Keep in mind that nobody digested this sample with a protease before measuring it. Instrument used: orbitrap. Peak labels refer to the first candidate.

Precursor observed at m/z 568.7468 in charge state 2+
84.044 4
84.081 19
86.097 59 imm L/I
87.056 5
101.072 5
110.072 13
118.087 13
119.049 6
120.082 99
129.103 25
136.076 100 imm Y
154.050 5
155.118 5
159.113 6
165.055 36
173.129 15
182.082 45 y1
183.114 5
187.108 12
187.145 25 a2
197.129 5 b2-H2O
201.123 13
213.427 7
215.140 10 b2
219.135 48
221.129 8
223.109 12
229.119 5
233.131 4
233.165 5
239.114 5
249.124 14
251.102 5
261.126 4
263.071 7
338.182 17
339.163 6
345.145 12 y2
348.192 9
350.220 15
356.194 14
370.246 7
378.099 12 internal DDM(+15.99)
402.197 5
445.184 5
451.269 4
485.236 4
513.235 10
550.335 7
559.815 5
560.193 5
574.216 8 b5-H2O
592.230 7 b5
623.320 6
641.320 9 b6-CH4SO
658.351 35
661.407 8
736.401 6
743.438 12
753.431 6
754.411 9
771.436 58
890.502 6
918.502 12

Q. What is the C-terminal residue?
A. It is tyrosine (Y).

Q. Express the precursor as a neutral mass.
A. 1135.479 Da, the result of (m/z minus 1.00728) times 2.

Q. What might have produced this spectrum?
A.
1. TLDDM(+15.99)ISYY (firm, 99%)

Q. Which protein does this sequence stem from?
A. Coiled-coil domain-containing protein 174 (CCDC174, Q6PII3), residues 455 to 463.